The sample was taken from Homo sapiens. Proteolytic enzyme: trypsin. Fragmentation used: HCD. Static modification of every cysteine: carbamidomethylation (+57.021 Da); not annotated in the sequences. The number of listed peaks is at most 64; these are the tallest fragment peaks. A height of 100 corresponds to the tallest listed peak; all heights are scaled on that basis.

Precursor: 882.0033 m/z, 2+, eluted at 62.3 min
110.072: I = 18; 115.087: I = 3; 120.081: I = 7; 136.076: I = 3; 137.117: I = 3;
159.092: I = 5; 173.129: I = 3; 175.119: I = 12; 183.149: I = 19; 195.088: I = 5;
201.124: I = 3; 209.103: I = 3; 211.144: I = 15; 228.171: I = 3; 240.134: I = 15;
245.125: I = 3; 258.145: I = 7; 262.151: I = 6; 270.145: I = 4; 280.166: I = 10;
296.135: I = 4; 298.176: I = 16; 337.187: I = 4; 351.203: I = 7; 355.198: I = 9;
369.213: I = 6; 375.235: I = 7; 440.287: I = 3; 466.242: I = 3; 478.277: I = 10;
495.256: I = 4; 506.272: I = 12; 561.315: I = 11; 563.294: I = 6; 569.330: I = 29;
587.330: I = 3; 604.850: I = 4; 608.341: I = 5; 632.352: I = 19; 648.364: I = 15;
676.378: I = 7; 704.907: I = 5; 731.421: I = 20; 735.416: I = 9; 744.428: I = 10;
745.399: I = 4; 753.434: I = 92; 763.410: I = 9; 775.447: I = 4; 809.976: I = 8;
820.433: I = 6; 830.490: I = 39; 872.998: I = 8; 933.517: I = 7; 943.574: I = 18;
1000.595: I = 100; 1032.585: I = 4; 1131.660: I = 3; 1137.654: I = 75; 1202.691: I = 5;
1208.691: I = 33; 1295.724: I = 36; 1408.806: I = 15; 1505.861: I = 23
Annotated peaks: Imm-H = 110.072 | Imm-W = 159.092 | internal SL-CO = 173.129 | y1 = 175.119 | internal LP-CO = 183.149 | internal HG = 195.088 | internal SL = 201.124 | internal AH = 209.103 | internal LP = 211.144 | b3-H2O = 240.134 | y2-NH3 = 245.125 | b3 = 258.145 | y2 = 262.151 | internal SLP-H2O = 280.166 | internal SAH = 296.135 | internal SLP = 298.176 | b4-H2O = 337.187 | b4 = 355.198 | internal PLSA = 369.213 | y3 = 375.235 | internal PLSAH = 506.272 | y4 = 561.315 | internal PLSAHG = 563.294 | y10++ = 569.330 | y11++ = 604.850 | b7-H2O = 608.341 | y5 = 632.352 | y12++ = 648.364 | y13++ = 704.907 | y6 = 731.421 | a8 = 735.416 | y14-H2O++ = 744.428 | b8-H2O = 745.399 | y14++ = 753.434 | b8 = 763.410 | y15++ = 809.976 | b9 = 820.433 | y7 = 830.490 | parent-H2O++ = 872.998 | b10 = 933.517 | y8 = 943.574 | y9 = 1000.595 | b11 = 1032.585 | b12 = 1131.660 | y10 = 1137.654 | b13 = 1202.691 | y11 = 1208.691 | y12 = 1295.724 | y13 = 1408.806 | y14 = 1505.861
Best candidate: GSLPLSAHGIVVAWLSR (firm)
Precursor mass error: +1.7 ppm
Intensity explained: 93%
Bond coverage: 15 of 16
Organism: Homo sapiens
Observed mass: 1761.992 Da
Residues the ladder does not order: G1-S2